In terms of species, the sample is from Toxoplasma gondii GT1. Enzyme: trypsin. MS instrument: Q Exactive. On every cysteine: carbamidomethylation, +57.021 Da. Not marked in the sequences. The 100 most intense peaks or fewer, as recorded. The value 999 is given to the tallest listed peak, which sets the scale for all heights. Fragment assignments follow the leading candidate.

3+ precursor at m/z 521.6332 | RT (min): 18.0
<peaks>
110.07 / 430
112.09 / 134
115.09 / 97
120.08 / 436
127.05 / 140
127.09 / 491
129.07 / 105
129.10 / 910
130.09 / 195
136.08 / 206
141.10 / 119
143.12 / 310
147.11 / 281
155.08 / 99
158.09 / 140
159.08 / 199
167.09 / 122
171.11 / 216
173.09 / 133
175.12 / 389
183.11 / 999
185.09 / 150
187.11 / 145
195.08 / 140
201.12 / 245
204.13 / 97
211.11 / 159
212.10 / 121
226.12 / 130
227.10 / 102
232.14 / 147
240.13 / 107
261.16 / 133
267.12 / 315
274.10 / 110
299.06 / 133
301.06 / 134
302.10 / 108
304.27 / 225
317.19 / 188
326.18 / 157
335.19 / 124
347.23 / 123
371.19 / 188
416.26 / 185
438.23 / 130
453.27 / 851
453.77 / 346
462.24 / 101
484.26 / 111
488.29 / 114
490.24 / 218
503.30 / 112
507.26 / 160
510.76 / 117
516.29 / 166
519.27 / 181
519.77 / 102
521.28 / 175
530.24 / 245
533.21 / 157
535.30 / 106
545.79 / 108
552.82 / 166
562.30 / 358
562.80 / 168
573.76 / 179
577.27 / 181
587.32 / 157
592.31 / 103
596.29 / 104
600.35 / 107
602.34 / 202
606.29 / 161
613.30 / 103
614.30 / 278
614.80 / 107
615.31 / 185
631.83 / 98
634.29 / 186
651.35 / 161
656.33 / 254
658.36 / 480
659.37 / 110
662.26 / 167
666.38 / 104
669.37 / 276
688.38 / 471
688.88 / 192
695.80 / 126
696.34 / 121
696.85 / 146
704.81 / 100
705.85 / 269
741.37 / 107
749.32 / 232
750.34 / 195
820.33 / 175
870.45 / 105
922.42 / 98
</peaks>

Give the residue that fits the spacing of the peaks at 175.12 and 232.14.
Gap: 57.02 | Match: glycine (G) | Residue mass: 57.02

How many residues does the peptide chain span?
The peptide has 15 residues.

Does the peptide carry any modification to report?
No reportable modification.

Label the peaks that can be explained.
175.12 -> y1, 232.14 -> y2, 516.29 -> y5, 587.32 -> y6, 658.36 -> y7, 870.45 -> y9, 562.30 -> y11(2+), 171.11 -> b2, 347.23 -> b6(2+), 453.27 -> b8(2+), 552.82 -> b11(2+), 602.34 -> b12(2+), 666.38 -> b13(2+), 158.09 -> y1-17, 631.83 -> y12-17(2+), 688.38 -> y13-17(2+), 143.12 -> a2, 112.09 -> Imm-R-17, 453.77 -> b8(2+) M+1, 659.37 -> y7 M+1, 688.88 -> y13-17(2+) M+1

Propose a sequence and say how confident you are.
AVLRPRPDAAGVQGR - 99%

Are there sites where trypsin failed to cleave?
There are none.

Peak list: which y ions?
y1, y2, y5, y6, y7, y9 and y11.

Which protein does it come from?
RRM domain-containing protein (TGGT1_206670, S7UUT7), residues 508 to 522.

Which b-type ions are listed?
b2, b6, b8, b11, b12 and b13.